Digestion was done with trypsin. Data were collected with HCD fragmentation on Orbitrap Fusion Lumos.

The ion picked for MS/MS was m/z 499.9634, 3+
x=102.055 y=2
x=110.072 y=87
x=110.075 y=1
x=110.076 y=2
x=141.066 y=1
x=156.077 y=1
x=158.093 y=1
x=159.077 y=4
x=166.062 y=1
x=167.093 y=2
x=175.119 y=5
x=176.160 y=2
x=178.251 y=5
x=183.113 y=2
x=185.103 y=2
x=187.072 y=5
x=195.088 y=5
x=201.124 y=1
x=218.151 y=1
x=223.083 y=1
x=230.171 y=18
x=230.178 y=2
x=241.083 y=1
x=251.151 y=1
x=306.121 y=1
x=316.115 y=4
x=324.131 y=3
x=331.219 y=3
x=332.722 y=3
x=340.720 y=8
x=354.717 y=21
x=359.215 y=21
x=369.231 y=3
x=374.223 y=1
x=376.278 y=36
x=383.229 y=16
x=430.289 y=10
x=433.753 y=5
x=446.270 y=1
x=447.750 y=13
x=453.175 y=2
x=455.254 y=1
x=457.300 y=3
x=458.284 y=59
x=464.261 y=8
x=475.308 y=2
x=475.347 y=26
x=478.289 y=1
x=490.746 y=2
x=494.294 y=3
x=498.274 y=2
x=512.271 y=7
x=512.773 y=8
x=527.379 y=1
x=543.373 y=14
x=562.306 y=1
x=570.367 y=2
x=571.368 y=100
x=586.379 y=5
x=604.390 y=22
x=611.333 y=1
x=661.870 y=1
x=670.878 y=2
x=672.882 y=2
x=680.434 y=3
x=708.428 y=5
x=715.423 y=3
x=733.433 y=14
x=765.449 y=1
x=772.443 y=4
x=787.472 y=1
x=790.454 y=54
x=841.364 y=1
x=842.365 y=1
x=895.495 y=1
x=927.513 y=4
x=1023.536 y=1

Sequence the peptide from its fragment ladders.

Since the precursor at m/z 499.9634 has charge 3+, its neutral mass is 1496.868 Da.

y ladder, starting at 19.018 for water plus a proton, read from the C-terminus:
y1 376.278: +357.260 = K(+229.16)
y2 475.347: +99.069 = V
y3 604.390: +129.043 = E
y4 733.433: +129.043 = E
y5 790.454: +57.021 = G
y6 927.513: +137.059 = H
Last y ion to MH+: 570.36 = unidentified residues

The b ladder begins at 1.007 (a proton) and is read from the N-terminus:
b1 359.215: +358.208 = E with the terminal +229.16
b2 458.284: +99.069 = V
b3 571.368: +113.084 = L/I
b4 708.428: +137.060 = H
b5 765.449: +57.021 = G
b7 1023.536: +258.087 = perhaps E + E
From the last b ion up to MH+ less water: 456.33 = tentatively K(+229.16) + V, order unknown

The sequence assigned to this spectrum is (+229.16)-EVLHGEEVK(+229.16), and its computed mass is 1496.860 Da. The ladders do not distinguish L from I.

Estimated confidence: 99%
Peak labels: 376.278 y1 +K(+229.16) | 475.347 y2 +V | 604.390 y3 +E | 733.433 y4 +E | 790.454 y5 +G | 927.513 y6 +H | 464.261 y6++ | 359.215 b1 +(+229.16)-E | 458.284 b2 +V | 571.368 b3 +L | 708.428 b4 +H | 354.717 b4++ | 765.449 b5 +G | 383.229 b5++ | 447.750 b6++ +E | 1023.536 b7 +E | 512.271 b7++ | 586.379 y3-H2O | 715.423 y4-H2O | 772.443 y5-H2O | 455.254 y6-H2O++ | 374.223 b5-H2O++ | 331.219 a1 | 430.289 a2 | 543.373 a3 | 680.434 a4 | 159.077 GE-CO internal | 167.093 HG-CO internal | 187.072 GE internal | 195.088 HG internal | 251.151 LH internal | 306.121 HGE-H2O internal | 316.115 GEE internal | 324.131 HGE internal | 453.175 HGEE internal | 102.055 Imm-E | 110.072 Imm-H | 230.171 whole tag | 512.773 b7++ iso1